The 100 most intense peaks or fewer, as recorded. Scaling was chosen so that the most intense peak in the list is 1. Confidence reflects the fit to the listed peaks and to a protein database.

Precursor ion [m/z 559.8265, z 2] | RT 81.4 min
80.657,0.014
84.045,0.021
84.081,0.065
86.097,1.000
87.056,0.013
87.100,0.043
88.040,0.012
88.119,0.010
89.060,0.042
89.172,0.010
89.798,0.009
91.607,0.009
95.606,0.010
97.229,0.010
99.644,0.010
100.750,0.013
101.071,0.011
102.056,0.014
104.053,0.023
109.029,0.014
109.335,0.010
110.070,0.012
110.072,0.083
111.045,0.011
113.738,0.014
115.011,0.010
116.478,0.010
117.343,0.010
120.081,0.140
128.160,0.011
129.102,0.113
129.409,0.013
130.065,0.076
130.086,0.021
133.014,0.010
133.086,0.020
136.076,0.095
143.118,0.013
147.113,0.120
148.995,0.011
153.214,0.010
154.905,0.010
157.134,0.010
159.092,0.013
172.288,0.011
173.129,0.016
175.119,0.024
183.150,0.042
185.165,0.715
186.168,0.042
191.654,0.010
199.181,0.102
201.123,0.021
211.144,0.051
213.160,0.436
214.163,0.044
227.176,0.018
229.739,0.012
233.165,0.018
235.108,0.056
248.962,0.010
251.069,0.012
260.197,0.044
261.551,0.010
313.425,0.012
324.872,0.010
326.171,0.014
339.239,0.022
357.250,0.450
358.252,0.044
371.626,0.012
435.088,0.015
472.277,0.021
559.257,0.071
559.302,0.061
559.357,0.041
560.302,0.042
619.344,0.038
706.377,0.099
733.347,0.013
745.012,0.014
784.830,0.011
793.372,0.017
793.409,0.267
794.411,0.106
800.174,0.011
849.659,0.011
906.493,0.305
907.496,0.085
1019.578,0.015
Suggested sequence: VLLSSFDPLK (99%)
Mods: none
Theoretical neutral mass: 1117.6383 Da
Share of listed intensity explained: 80%
Backbone bonds with an ion: 9 of 9
Precursor neutral mass: 1117.638 Da
Order not shown by the fragments: none
Annotation: immonium K-NH3 = 84.081 | immonium L/I = 86.097 | immonium L/I isotope = 87.100 | immonium D = 88.040 | immonium F = 120.081 | y1-H2O = 129.102 | y1-NH3 = 130.086 | y1 = 147.113 | LS-CO internal = 173.129 | PL-CO internal = 183.150 | a2 = 185.165 | a2 isotope = 186.168 | LL-CO internal = 199.181 | LS internal = 201.123 | PL internal = 211.144 | b2 = 213.160 | b2 isotope = 214.163 | LL internal = 227.176 | SF internal = 235.108 | y2 = 260.197 | DPL internal = 326.171 | y3-H2O = 339.239 | y3 = 357.250 | y3 isotope = 358.252 | y4 = 472.277 | y5 = 619.344 | y6 = 706.377 | y7 = 793.409 | y7 isotope = 794.411 | y8 = 906.493 | y8 isotope = 907.496 | y9 = 1019.578

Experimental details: The digest was prepared with trypsin. Measurements were performed with Q Exactive as the instrument.